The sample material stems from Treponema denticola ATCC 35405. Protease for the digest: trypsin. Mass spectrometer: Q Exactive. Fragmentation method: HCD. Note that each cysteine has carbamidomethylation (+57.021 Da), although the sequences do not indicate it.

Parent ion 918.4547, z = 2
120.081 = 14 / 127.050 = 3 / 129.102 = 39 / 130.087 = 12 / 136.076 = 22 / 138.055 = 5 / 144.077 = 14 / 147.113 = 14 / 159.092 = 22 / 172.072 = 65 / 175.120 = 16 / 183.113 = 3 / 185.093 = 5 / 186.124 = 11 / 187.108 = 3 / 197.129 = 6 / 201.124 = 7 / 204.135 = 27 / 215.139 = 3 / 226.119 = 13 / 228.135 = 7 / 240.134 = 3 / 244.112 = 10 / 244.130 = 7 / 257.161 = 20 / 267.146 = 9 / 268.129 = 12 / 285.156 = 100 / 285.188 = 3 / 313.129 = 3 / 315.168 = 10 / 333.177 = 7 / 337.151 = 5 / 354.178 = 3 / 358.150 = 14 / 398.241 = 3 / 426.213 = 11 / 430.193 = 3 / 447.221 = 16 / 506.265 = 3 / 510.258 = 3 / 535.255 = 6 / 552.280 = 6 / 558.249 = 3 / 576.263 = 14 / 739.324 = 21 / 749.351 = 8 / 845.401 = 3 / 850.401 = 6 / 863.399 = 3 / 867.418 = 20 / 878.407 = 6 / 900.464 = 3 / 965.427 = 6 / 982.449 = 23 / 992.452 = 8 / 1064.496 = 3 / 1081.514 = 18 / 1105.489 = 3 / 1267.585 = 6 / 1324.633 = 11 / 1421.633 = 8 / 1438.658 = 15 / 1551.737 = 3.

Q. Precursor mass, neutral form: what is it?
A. Computed: 1834.895 Da. Method: (m/z − 1.00728) × 2.

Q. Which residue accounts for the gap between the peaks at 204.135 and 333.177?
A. The gap comes to 129.042. The residue that fits is glutamate (E), residue mass 129.043.

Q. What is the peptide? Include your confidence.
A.
1) NGLLNGWVDKYENEGK (99%)

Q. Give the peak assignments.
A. b3 (285.156) | b2 (172.072) | y1-H2O (129.102) | y2 (204.135) | y8 (982.449) | imm(Y) (136.076) | imm(W) (159.092) | y6 (739.324) | y7 (867.418) | a3 (257.161) | y9 (1081.514) | y4 (447.221) | y12 (1438.658) | y5 (576.263) | y1 (147.113) | NGW internal (358.150) | a2 (144.077) | y1-NH3 (130.087) | b3-NH3 (268.129) | y2-H2O (186.124) | y3-H2O (315.168) | b3-H2O (267.146) | y12-NH3 (1421.633) | y3 (333.177) | DK internal (244.130) | LN internal (228.135) | b6-NH3 (552.280) | y7-NH3 (850.401) | y8-NH3 (965.427) | y10 (1267.585) | KYEN internal (535.255) | y13 (1551.737) | y4-NH3 (430.193) | y5-H2O (558.249) | y2-NH3 (187.108) | b4 (398.241) | b15 2+ (845.401) | VDKY internal (506.265) | y9-NH3 (1064.496)

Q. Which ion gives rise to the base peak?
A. That peak, m/z 285.156, is b3: the first 3 residues (NGL), charge 1+.